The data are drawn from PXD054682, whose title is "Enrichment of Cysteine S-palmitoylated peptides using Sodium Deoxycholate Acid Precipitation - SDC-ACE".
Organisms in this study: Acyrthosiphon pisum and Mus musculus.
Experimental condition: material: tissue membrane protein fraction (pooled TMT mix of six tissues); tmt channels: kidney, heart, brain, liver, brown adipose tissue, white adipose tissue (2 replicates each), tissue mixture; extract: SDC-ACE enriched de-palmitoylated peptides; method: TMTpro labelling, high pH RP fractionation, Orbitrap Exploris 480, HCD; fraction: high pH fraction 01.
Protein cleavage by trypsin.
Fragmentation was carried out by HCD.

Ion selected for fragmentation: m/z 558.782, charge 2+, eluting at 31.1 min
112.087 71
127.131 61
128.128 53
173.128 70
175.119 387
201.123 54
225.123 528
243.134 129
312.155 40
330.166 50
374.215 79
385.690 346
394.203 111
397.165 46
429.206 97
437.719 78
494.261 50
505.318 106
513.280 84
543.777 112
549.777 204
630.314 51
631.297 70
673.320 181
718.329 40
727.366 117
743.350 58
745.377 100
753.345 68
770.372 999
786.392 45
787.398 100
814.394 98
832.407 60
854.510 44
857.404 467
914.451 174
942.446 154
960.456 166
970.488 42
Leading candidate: (+42.01)-SLSPC(+57.02)RAQR, probability 99%
Modifications: acetylation on the N-terminus and carbamidomethylation on C5 | Backbone bonds with an ion: 6 of 8 | From protein: Keratin 78 (Krt78, E9Q0F0) | Taxon: Mus musculus | Precursor neutral mass: 1115.549 Da | Stretches of unproven order: P4-R6
Peak annotations:
ion	m/z
y6-NH3	770.372
b2-H2O	225.123
y7-NH3	857.404
y1	175.119
y6-NH3(2+)	385.690
prec-H2O(2+)	549.777
y5-NH3	673.320
a8	914.451
b8	942.446
b2	243.134
y6(2+)	394.203
y6	787.398
b7	814.394
y7-NH3(2+)	429.206
y3	374.215
y7(2+)	437.719
imm R-NH3	112.087
internal LS-CO	173.128
b6	743.350
internal LS	201.123
y8(2+)	494.261
b3	330.166
a7	786.392
y8-NH3	970.488
b3-H2O	312.155